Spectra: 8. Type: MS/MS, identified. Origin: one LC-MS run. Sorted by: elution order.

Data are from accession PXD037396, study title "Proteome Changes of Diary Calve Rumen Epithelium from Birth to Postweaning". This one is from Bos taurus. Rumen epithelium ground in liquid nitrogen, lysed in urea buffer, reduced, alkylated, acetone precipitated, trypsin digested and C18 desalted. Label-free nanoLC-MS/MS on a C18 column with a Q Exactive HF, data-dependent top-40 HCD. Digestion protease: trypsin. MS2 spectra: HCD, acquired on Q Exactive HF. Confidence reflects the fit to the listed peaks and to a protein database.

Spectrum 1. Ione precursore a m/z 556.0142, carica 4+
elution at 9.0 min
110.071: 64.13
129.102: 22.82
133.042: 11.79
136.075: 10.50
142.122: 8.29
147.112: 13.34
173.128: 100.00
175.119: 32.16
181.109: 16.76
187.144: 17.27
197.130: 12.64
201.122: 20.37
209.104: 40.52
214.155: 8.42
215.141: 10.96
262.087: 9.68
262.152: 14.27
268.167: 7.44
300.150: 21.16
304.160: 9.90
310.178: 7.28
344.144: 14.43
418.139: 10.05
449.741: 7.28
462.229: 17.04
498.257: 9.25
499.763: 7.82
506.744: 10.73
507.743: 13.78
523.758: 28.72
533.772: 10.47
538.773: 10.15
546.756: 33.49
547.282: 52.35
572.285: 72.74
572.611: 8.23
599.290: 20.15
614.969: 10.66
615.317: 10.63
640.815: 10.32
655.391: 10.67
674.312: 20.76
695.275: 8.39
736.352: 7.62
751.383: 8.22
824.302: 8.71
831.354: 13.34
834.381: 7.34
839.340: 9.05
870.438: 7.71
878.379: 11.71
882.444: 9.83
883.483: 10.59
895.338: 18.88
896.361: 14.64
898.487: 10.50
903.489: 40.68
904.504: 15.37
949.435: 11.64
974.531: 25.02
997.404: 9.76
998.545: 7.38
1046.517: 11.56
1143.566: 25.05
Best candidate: SLC(cam)EQVSHHPPAAAHHAESR [90%]
Mods: carbamidomethylation on C3
Backbone bonds with an ion: 9 of 19
Fragment ions:
110.071: 64.13 <imm(H)>
129.102: 22.82 <unassigned>
133.042: 11.79 <imm(C(cam))>
136.075: 10.50 <unassigned>
142.122: 8.29 <unassigned>
147.112: 13.34 <unassigned>
173.128: 100.00 <a2>
175.119: 32.16 <y1>
181.109: 16.76 <internal-AH-CO>
187.144: 17.27 <unassigned>
197.130: 12.64 <unassigned>
201.122: 20.37 <b2>
209.104: 40.52 <internal-AH>
214.155: 8.42 <unassigned>
215.141: 10.96 <unassigned>
262.087: 9.68 <unassigned>
262.152: 14.27 <y2>
268.167: 7.44 <unassigned>
300.150: 21.16 <y5 2+>
304.160: 9.90 <unassigned>
310.178: 7.28 <unassigned>
344.144: 14.43 <unassigned>
418.139: 10.05 <internal-C(cam)EQ>
449.741: 7.28 <unassigned>
462.229: 17.04 <y4>
498.257: 9.25 <unassigned>
499.763: 7.82 <unassigned>
506.744: 10.73 <unassigned>
507.743: 13.78 <unassigned>
523.758: 28.72 <y10 2+>
533.772: 10.47 <unassigned>
538.773: 10.15 <unassigned>
546.756: 33.49 <unassigned>
547.282: 52.35 <unassigned>
572.285: 72.74 <y11 2+>
572.611: 8.23 <unassigned>
599.290: 20.15 <y5>
614.969: 10.66 <unassigned>
615.317: 10.63 <unassigned>
640.815: 10.32 <y12 2+>
655.391: 10.67 <unassigned>
674.312: 20.76 <y18 3+>
695.275: 8.39 <unassigned>
736.352: 7.62 <y6>
751.383: 8.22 <unassigned>
824.302: 8.71 <unassigned>
831.354: 13.34 <unassigned>
834.381: 7.34 <unassigned>
839.340: 9.05 <unassigned>
870.438: 7.71 <unassigned>
878.379: 11.71 <unassigned>
882.444: 9.83 <unassigned>
883.483: 10.59 <unassigned>
895.338: 18.88 <unassigned>
896.361: 14.64 <unassigned>
898.487: 10.50 <unassigned>
903.489: 40.68 <unassigned>
904.504: 15.37 <unassigned>
949.435: 11.64 <unassigned>
974.531: 25.02 <unassigned>
997.404: 9.76 <unassigned>
998.545: 7.38 <unassigned>
1046.517: 11.56 <y10>
1143.566: 25.05 <y11>

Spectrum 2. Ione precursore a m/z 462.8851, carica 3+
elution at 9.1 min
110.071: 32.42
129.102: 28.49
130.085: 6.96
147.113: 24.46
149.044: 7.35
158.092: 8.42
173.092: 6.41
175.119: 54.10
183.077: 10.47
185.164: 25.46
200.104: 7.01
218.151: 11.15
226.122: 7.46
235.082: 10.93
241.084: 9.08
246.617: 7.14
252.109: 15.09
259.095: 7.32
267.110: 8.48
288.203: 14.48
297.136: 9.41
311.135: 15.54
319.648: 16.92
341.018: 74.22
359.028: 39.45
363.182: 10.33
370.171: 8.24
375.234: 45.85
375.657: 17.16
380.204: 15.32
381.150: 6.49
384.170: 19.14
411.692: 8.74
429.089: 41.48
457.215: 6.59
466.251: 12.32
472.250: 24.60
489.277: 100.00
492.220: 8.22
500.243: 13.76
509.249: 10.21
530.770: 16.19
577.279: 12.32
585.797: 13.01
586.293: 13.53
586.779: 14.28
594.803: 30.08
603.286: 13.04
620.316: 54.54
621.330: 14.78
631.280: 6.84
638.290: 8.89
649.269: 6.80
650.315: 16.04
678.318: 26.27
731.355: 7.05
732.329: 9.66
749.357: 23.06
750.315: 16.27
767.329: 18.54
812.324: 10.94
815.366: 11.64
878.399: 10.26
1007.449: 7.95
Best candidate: KNHEEEMNSLR [99%]
Mods: none
Backbone bonds with an ion: 8 of 10
Fragment ions:
110.071: 32.42 <imm(H)>
129.102: 28.49 <unassigned>
130.085: 6.96 <unassigned>
147.113: 24.46 <unassigned>
149.044: 7.35 <unassigned>
158.092: 8.42 <y1-NH3>
173.092: 6.41 <unassigned>
175.119: 54.10 <y1>
183.077: 10.47 <unassigned>
185.164: 25.46 <unassigned>
200.104: 7.01 <unassigned>
218.151: 11.15 <unassigned>
226.122: 7.46 <b2-NH3>
235.082: 10.93 <unassigned>
241.084: 9.08 <unassigned>
246.617: 7.14 <b4-NH3 2+>
252.109: 15.09 <internal-NH>
259.095: 7.32 <unassigned>
267.110: 8.48 <internal-HE>
288.203: 14.48 <y2>
297.136: 9.41 <unassigned>
311.135: 15.54 <b5-NH3 2+>
319.648: 16.92 <b5 2+>
341.018: 74.22 <unassigned>
359.028: 39.45 <unassigned>
363.182: 10.33 <b3-NH3>
370.171: 8.24 <unassigned>
375.234: 45.85 <y3>
375.657: 17.16 <b6-NH3 2+>
380.204: 15.32 <b3>
381.150: 6.49 <internal-NHE>
384.170: 19.14 <b6 2+>
411.692: 8.74 <unassigned>
429.089: 41.48 <unassigned>
457.215: 6.59 <precursor-NH3 3+>
466.251: 12.32 <unassigned>
472.250: 24.60 <y4-NH3>
489.277: 100.00 <y4>
492.220: 8.22 <b4-NH3>
500.243: 13.76 <unassigned>
509.249: 10.21 <b4>
530.770: 16.19 <unassigned>
577.279: 12.32 <unassigned>
585.797: 13.01 <unassigned>
586.293: 13.53 <unassigned>
586.779: 14.28 <unassigned>
594.803: 30.08 <unassigned>
603.286: 13.04 <y5-NH3>
620.316: 54.54 <y5>
621.330: 14.78 <unassigned>
631.280: 6.84 <unassigned>
638.290: 8.89 <b5>
649.269: 6.80 <unassigned>
650.315: 16.04 <unassigned>
678.318: 26.27 <unassigned>
731.355: 7.05 <y6-H2O>
732.329: 9.66 <y6-NH3>
749.357: 23.06 <y6>
750.315: 16.27 <unassigned>
767.329: 18.54 <b6>
812.324: 10.94 <unassigned>
815.366: 11.64 <unassigned>
878.399: 10.26 <y7>
1007.449: 7.95 <y8>

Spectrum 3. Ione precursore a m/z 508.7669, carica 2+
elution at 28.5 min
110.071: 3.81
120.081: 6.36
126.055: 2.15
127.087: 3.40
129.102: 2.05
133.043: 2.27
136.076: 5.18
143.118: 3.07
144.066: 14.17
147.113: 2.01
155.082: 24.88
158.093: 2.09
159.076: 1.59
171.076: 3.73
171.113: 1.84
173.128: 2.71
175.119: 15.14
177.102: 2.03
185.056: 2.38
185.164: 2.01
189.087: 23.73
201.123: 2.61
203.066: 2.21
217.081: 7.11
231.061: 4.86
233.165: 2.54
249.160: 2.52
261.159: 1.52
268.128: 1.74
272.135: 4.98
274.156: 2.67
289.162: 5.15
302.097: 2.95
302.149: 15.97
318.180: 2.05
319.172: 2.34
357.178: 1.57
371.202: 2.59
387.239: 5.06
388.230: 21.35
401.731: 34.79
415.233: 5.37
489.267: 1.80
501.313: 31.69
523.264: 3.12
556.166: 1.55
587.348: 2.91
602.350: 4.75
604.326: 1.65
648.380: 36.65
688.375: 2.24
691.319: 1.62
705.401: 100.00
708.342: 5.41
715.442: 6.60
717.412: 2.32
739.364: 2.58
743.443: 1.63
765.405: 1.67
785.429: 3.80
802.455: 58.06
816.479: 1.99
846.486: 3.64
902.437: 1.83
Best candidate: DDALLENVK [90%]
Mods: none
Backbone bonds with an ion: 5 of 8
Fragment ions:
110.071: 3.81 <unassigned>
120.081: 6.36 <unassigned>
126.055: 2.15 <unassigned>
127.087: 3.40 <unassigned>
129.102: 2.05 <y1-H2O>
133.043: 2.27 <unassigned>
136.076: 5.18 <unassigned>
143.118: 3.07 <unassigned>
144.066: 14.17 <unassigned>
147.113: 2.01 <y1>
155.082: 24.88 <unassigned>
158.093: 2.09 <unassigned>
159.076: 1.59 <unassigned>
171.076: 3.73 <unassigned>
171.113: 1.84 <unassigned>
173.128: 2.71 <unassigned>
175.119: 15.14 <unassigned>
177.102: 2.03 <unassigned>
185.056: 2.38 <unassigned>
185.164: 2.01 <unassigned>
189.087: 23.73 <unassigned>
201.123: 2.61 <unassigned>
203.066: 2.21 <a2>
217.081: 7.11 <unassigned>
231.061: 4.86 <b2>
233.165: 2.54 <unassigned>
249.160: 2.52 <unassigned>
261.159: 1.52 <unassigned>
268.128: 1.74 <unassigned>
272.135: 4.98 <unassigned>
274.156: 2.67 <unassigned>
289.162: 5.15 <unassigned>
302.097: 2.95 <b3>
302.149: 15.97 <unassigned>
318.180: 2.05 <unassigned>
319.172: 2.34 <unassigned>
357.178: 1.57 <unassigned>
371.202: 2.59 <unassigned>
387.239: 5.06 <unassigned>
388.230: 21.35 <unassigned>
401.731: 34.79 <unassigned>
415.233: 5.37 <unassigned>
489.267: 1.80 <y4>
501.313: 31.69 <unassigned>
523.264: 3.12 <unassigned>
556.166: 1.55 <unassigned>
587.348: 2.91 <unassigned>
602.350: 4.75 <y5>
604.326: 1.65 <unassigned>
648.380: 36.65 <unassigned>
688.375: 2.24 <unassigned>
691.319: 1.62 <unassigned>
705.401: 100.00 <unassigned>
708.342: 5.41 <unassigned>
715.442: 6.60 <unassigned>
717.412: 2.32 <unassigned>
739.364: 2.58 <unassigned>
743.443: 1.63 <unassigned>
765.405: 1.67 <unassigned>
785.429: 3.80 <unassigned>
802.455: 58.06 <unassigned>
816.479: 1.99 <unassigned>
846.486: 3.64 <unassigned>
902.437: 1.83 <unassigned>

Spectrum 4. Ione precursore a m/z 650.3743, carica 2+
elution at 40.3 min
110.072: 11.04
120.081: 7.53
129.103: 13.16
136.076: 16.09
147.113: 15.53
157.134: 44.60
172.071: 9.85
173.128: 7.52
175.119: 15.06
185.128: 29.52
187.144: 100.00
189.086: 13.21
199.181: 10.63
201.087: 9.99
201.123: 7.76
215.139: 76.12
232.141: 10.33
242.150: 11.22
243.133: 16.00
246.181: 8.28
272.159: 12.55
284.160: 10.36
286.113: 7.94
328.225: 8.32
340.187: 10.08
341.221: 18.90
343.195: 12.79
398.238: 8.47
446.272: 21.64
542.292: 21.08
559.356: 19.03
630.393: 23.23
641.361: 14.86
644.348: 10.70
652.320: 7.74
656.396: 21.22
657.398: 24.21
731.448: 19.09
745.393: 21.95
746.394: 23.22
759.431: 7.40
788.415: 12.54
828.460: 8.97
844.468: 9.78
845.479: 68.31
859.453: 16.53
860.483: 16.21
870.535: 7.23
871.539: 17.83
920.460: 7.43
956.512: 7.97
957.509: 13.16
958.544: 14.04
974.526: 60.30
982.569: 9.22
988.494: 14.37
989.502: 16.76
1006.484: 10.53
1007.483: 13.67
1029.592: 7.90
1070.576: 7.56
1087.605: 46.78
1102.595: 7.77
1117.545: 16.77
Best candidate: SALALVTGAGGGIGR [90%]
Mods: none
Backbone bonds with an ion: 7 of 14
Fragment ions:
110.072: 11.04 <unassigned>
120.081: 7.53 <unassigned>
129.103: 13.16 <unassigned>
136.076: 16.09 <unassigned>
147.113: 15.53 <unassigned>
157.134: 44.60 <unassigned>
172.071: 9.85 <unassigned>
173.128: 7.52 <unassigned>
175.119: 15.06 <y1>
185.128: 29.52 <unassigned>
187.144: 100.00 <unassigned>
189.086: 13.21 <unassigned>
199.181: 10.63 <unassigned>
201.087: 9.99 <unassigned>
201.123: 7.76 <unassigned>
215.139: 76.12 <unassigned>
232.141: 10.33 <y2>
242.150: 11.22 <unassigned>
243.133: 16.00 <unassigned>
246.181: 8.28 <unassigned>
272.159: 12.55 <b3>
284.160: 10.36 <unassigned>
286.113: 7.94 <unassigned>
328.225: 8.32 <unassigned>
340.187: 10.08 <unassigned>
341.221: 18.90 <unassigned>
343.195: 12.79 <b4>
398.238: 8.47 <unassigned>
446.272: 21.64 <unassigned>
542.292: 21.08 <unassigned>
559.356: 19.03 <unassigned>
630.393: 23.23 <unassigned>
641.361: 14.86 <precursor-H2O 2+>
644.348: 10.70 <y8>
652.320: 7.74 <unassigned>
656.396: 21.22 <b7>
657.398: 24.21 <unassigned>
731.448: 19.09 <unassigned>
745.393: 21.95 <y9>
746.394: 23.22 <unassigned>
759.431: 7.40 <unassigned>
788.415: 12.54 <unassigned>
828.460: 8.97 <unassigned>
844.468: 9.78 <y10>
845.479: 68.31 <unassigned>
859.453: 16.53 <unassigned>
860.483: 16.21 <unassigned>
870.535: 7.23 <unassigned>
871.539: 17.83 <unassigned>
920.460: 7.43 <unassigned>
956.512: 7.97 <unassigned>
957.509: 13.16 <unassigned>
958.544: 14.04 <unassigned>
974.526: 60.30 <unassigned>
982.569: 9.22 <unassigned>
988.494: 14.37 <unassigned>
989.502: 16.76 <unassigned>
1006.484: 10.53 <unassigned>
1007.483: 13.67 <unassigned>
1029.592: 7.90 <unassigned>
1070.576: 7.56 <unassigned>
1087.605: 46.78 <unassigned>
1102.595: 7.77 <unassigned>
1117.545: 16.77 <unassigned>

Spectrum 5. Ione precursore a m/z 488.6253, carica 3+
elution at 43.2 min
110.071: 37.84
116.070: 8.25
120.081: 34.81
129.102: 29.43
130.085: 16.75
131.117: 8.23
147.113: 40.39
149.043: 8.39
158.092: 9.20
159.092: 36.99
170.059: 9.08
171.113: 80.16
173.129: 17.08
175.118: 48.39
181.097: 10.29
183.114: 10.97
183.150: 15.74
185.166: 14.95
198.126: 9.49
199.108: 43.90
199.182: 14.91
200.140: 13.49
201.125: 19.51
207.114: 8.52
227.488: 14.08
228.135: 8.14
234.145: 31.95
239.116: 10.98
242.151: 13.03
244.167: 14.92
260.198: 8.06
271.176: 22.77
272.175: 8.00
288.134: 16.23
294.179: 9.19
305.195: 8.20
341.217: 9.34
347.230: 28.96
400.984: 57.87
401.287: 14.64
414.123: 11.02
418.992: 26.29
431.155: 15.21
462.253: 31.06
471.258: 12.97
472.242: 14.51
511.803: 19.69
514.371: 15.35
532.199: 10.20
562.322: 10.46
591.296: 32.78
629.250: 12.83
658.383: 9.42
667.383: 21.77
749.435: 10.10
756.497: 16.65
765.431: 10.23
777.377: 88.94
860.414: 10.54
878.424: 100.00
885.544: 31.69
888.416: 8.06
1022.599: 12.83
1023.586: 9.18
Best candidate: LQVTHEELLLLR [99%]
Mods: none
Backbone bonds with an ion: 8 of 11
Fragment ions:
110.071: 37.84 <imm(H)>
116.070: 8.25 <unassigned>
120.081: 34.81 <unassigned>
129.102: 29.43 <unassigned>
130.085: 16.75 <unassigned>
131.117: 8.23 <unassigned>
147.113: 40.39 <unassigned>
149.043: 8.39 <unassigned>
158.092: 9.20 <y1-NH3>
159.092: 36.99 <unassigned>
170.059: 9.08 <unassigned>
171.113: 80.16 <unassigned>
173.129: 17.08 <unassigned>
175.118: 48.39 <y1>
181.097: 10.29 <unassigned>
183.114: 10.97 <unassigned>
183.150: 15.74 <unassigned>
185.166: 14.95 <unassigned>
198.126: 9.49 <unassigned>
199.108: 43.90 <unassigned>
199.182: 14.91 <unassigned>
200.140: 13.49 <unassigned>
201.125: 19.51 <unassigned>
207.114: 8.52 <unassigned>
227.488: 14.08 <unassigned>
228.135: 8.14 <unassigned>
234.145: 31.95 <unassigned>
239.116: 10.98 <unassigned>
242.151: 13.03 <b2>
244.167: 14.92 <unassigned>
260.198: 8.06 <unassigned>
271.176: 22.77 <y2-NH3>
272.175: 8.00 <unassigned>
288.134: 16.23 <unassigned>
294.179: 9.19 <unassigned>
305.195: 8.20 <unassigned>
341.217: 9.34 <b3>
347.230: 28.96 <unassigned>
400.984: 57.87 <unassigned>
401.287: 14.64 <y3>
414.123: 11.02 <unassigned>
418.992: 26.29 <unassigned>
431.155: 15.21 <unassigned>
462.253: 31.06 <unassigned>
471.258: 12.97 <unassigned>
472.242: 14.51 <unassigned>
511.803: 19.69 <y8 2+>
514.371: 15.35 <y4>
532.199: 10.20 <unassigned>
562.322: 10.46 <y9 2+>
591.296: 32.78 <unassigned>
629.250: 12.83 <unassigned>
658.383: 9.42 <unassigned>
667.383: 21.77 <y11-NH3 2+>
749.435: 10.10 <unassigned>
756.497: 16.65 <y6>
765.431: 10.23 <unassigned>
777.377: 88.94 <unassigned>
860.414: 10.54 <unassigned>
878.424: 100.00 <unassigned>
885.544: 31.69 <y7>
888.416: 8.06 <unassigned>
1022.599: 12.83 <y8>
1023.586: 9.18 <unassigned>

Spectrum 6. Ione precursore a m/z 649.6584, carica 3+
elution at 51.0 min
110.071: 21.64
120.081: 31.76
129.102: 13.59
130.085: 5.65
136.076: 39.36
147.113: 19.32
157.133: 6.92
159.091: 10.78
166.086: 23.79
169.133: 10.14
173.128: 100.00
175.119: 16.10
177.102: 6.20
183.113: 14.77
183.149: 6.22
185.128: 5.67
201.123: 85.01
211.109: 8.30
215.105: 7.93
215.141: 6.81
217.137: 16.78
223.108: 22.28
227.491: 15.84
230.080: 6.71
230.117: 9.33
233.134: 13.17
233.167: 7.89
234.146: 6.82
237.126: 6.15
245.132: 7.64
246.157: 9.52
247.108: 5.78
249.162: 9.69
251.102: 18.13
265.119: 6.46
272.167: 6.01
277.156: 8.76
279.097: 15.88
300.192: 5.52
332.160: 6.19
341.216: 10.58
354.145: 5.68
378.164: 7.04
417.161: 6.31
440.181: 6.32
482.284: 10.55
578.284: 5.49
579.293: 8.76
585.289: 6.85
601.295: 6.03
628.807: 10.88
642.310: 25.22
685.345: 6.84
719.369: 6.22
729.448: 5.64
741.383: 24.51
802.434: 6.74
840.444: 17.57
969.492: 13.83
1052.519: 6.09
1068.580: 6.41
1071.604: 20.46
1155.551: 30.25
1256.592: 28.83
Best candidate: SLVDYLTGEEVVC(cam)HVAR [99%]
Mods: carbamidomethylation on C13
Backbone bonds with an ion: 12 of 16
Fragment ions:
110.071: 21.64 <imm(H)>
120.081: 31.76 <unassigned>
129.102: 13.59 <unassigned>
130.085: 5.65 <unassigned>
136.076: 39.36 <imm(Y)>
147.113: 19.32 <unassigned>
157.133: 6.92 <unassigned>
159.091: 10.78 <unassigned>
166.086: 23.79 <unassigned>
169.133: 10.14 <unassigned>
173.128: 100.00 <a2>
175.119: 16.10 <y1>
177.102: 6.20 <unassigned>
183.113: 14.77 <b2-H2O>
183.149: 6.22 <unassigned>
185.128: 5.67 <unassigned>
201.123: 85.01 <b2>
211.109: 8.30 <unassigned>
215.105: 7.93 <internal-VD>
215.141: 6.81 <internal-LT>
217.137: 16.78 <unassigned>
223.108: 22.28 <unassigned>
227.491: 15.84 <unassigned>
230.080: 6.71 <unassigned>
230.117: 9.33 <unassigned>
233.134: 13.17 <y4-NH3 2+>
233.167: 7.89 <unassigned>
234.146: 6.82 <unassigned>
237.126: 6.15 <unassigned>
245.132: 7.64 <unassigned>
246.157: 9.52 <y2>
247.108: 5.78 <unassigned>
249.162: 9.69 <internal-YL-CO>
251.102: 18.13 <internal-DY-CO>
265.119: 6.46 <unassigned>
272.167: 6.01 <unassigned>
277.156: 8.76 <internal-YL>
279.097: 15.88 <internal-DY>
300.192: 5.52 <b3>
332.160: 6.19 <unassigned>
341.216: 10.58 <unassigned>
354.145: 5.68 <unassigned>
378.164: 7.04 <internal-VDY>
417.161: 6.31 <internal-TGEE>
440.181: 6.32 <unassigned>
482.284: 10.55 <y4>
578.284: 5.49 <b5>
579.293: 8.76 <unassigned>
585.289: 6.85 <unassigned>
601.295: 6.03 <unassigned>
628.807: 10.88 <y11 2+>
642.310: 25.22 <y5>
685.345: 6.84 <y12 2+>
719.369: 6.22 <unassigned>
729.448: 5.64 <unassigned>
741.383: 24.51 <y6>
802.434: 6.74 <unassigned>
840.444: 17.57 <y7>
969.492: 13.83 <y8>
1052.519: 6.09 <unassigned>
1068.580: 6.41 <unassigned>
1071.604: 20.46 <unassigned>
1155.551: 30.25 <y10>
1256.592: 28.83 <y11>

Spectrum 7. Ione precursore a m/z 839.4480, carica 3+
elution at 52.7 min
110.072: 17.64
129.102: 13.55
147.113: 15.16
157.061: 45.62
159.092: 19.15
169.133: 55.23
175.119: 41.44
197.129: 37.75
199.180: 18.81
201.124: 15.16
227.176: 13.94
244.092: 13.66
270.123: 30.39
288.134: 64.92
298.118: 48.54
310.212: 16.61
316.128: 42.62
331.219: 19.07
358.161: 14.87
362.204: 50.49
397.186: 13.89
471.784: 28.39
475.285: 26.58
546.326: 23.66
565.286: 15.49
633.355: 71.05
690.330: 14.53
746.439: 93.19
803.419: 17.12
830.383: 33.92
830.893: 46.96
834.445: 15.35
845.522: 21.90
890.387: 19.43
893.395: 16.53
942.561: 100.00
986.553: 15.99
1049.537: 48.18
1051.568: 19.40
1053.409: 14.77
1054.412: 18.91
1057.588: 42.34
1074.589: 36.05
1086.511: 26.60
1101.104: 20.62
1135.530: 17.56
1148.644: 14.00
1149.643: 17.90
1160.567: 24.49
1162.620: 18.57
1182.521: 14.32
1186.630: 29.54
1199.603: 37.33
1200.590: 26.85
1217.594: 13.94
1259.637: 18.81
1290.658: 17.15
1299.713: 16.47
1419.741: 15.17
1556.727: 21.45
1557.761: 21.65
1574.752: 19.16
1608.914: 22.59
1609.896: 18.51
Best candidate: EWVNQNHPVLLEDPVLSAISQK [99%]
Mods: none
Backbone bonds with an ion: 13 of 21
Fragment ions:
110.072: 17.64 <imm(H)>
129.102: 13.55 <y1-H2O>
147.113: 15.16 <y1>
157.061: 45.62 <unassigned>
159.092: 19.15 <imm(W)>
169.133: 55.23 <internal-PV-CO>
175.119: 41.44 <unassigned>
197.129: 37.75 <internal-PV>
199.180: 18.81 <internal-LL-CO>
201.124: 15.16 <internal-LS>
227.176: 13.94 <internal-LL>
244.092: 13.66 <unassigned>
270.123: 30.39 <unassigned>
288.134: 64.92 <a2>
298.118: 48.54 <b2-H2O>
310.212: 16.61 <internal-PVL>
316.128: 42.62 <b2>
331.219: 19.07 <unassigned>
358.161: 14.87 <internal-LED>
362.204: 50.49 <y3>
397.186: 13.89 <b3-H2O>
471.784: 28.39 <y9 2+>
475.285: 26.58 <y4>
546.326: 23.66 <y5>
565.286: 15.49 <unassigned>
633.355: 71.05 <y6>
690.330: 14.53 <unassigned>
746.439: 93.19 <y7>
803.419: 17.12 <unassigned>
830.383: 33.92 <unassigned>
830.893: 46.96 <unassigned>
834.445: 15.35 <unassigned>
845.522: 21.90 <unassigned>
890.387: 19.43 <b7-H2O>
893.395: 16.53 <unassigned>
942.561: 100.00 <y9>
986.553: 15.99 <unassigned>
1049.537: 48.18 <unassigned>
1051.568: 19.40 <y19 2+>
1053.409: 14.77 <unassigned>
1054.412: 18.91 <unassigned>
1057.588: 42.34 <y10>
1074.589: 36.05 <unassigned>
1086.511: 26.60 <b9-H2O>
1101.104: 20.62 <y20 2+>
1135.530: 17.56 <unassigned>
1148.644: 14.00 <unassigned>
1149.643: 17.90 <unassigned>
1160.567: 24.49 <unassigned>
1162.620: 18.57 <unassigned>
1182.521: 14.32 <unassigned>
1186.630: 29.54 <y11>
1199.603: 37.33 <b10-H2O>
1200.590: 26.85 <b10-NH3>
1217.594: 13.94 <b10>
1259.637: 18.81 <unassigned>
1290.658: 17.15 <unassigned>
1299.713: 16.47 <y12>
1419.741: 15.17 <unassigned>
1556.727: 21.45 <unassigned>
1557.761: 21.65 <unassigned>
1574.752: 19.16 <b13>
1608.914: 22.59 <y15>
1609.896: 18.51 <unassigned>

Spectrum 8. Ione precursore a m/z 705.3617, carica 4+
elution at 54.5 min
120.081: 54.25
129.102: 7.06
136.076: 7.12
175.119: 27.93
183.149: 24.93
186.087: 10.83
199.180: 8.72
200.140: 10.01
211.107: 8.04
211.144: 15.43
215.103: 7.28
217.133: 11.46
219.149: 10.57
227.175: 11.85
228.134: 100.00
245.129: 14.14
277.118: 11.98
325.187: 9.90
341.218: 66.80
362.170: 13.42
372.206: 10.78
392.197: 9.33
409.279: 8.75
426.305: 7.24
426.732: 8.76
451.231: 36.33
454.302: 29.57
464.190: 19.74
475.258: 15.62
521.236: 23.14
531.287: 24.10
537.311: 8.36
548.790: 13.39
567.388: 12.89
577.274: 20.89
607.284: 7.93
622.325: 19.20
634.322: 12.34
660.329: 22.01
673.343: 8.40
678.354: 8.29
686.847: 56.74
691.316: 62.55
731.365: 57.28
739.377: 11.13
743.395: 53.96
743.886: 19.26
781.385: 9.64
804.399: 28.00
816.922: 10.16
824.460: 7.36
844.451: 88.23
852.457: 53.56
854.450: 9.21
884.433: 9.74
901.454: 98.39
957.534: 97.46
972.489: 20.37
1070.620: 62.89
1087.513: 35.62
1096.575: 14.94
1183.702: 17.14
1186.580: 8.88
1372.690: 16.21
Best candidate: KIHESSGLPFFEIFVDAPLNIC(cam)ER [99%]
Mods: carbamidomethylation on C22
Backbone bonds with an ion: 16 of 23
Fragment ions:
120.081: 54.25 <imm(F)>
129.102: 7.06 <unassigned>
136.076: 7.12 <unassigned>
175.119: 27.93 <y1>
183.149: 24.93 <internal-LP-CO>
186.087: 10.83 <unassigned>
199.180: 8.72 <unassigned>
200.140: 10.01 <unassigned>
211.107: 8.04 <unassigned>
211.144: 15.43 <internal-LP>
215.103: 7.28 <internal-VD>
217.133: 11.46 <internal-PF-CO>
219.149: 10.57 <unassigned>
227.175: 11.85 <unassigned>
228.134: 100.00 <unassigned>
245.129: 14.14 <internal-PF>
277.118: 11.98 <internal-FE>
325.187: 9.90 <internal-PLN>
341.218: 66.80 <unassigned>
362.170: 13.42 <internal-FVD>
372.206: 10.78 <unassigned>
392.197: 9.33 <internal-PFF>
409.279: 8.75 <unassigned>
426.305: 7.24 <unassigned>
426.732: 8.76 <b8 2+>
451.231: 36.33 <y7 2+>
454.302: 29.57 <unassigned>
464.190: 19.74 <y3>
475.258: 15.62 <b9 2+>
521.236: 23.14 <internal-PFFE>
531.287: 24.10 <unassigned>
537.311: 8.36 <unassigned>
548.790: 13.39 <b10 2+>
567.388: 12.89 <unassigned>
577.274: 20.89 <y4>
607.284: 7.93 <unassigned>
622.325: 19.20 <b11 2+>
634.322: 12.34 <internal-PFFEI>
660.329: 22.01 <unassigned>
673.343: 8.40 <unassigned>
678.354: 8.29 <unassigned>
686.847: 56.74 <b12 2+>
691.316: 62.55 <y5>
731.365: 57.28 <unassigned>
739.377: 11.13 <b7>
743.395: 53.96 <b13 2+>
743.886: 19.26 <unassigned>
781.385: 9.64 <internal-PFFEIF>
804.399: 28.00 <y6>
816.922: 10.16 <b14 2+>
824.460: 7.36 <a8>
844.451: 88.23 <unassigned>
852.457: 53.56 <b8>
854.450: 9.21 <unassigned>
884.433: 9.74 <y7-NH3>
901.454: 98.39 <y7>
957.534: 97.46 <unassigned>
972.489: 20.37 <y8>
1070.620: 62.89 <unassigned>
1087.513: 35.62 <y9>
1096.575: 14.94 <b10>
1183.702: 17.14 <unassigned>
1186.580: 8.88 <y10>
1372.690: 16.21 <b12>
Probable second peptide in the scan: LNIIIIAEGAIDR, 2+, precursor 705.92. Ions: b2 228.134, b3 341.218, b4 454.302, y5 531.287, b5 567.388, y6 660.329, y7 731.365, y8 844.451, y9 957.534, y10 1070.620, y11 1183.702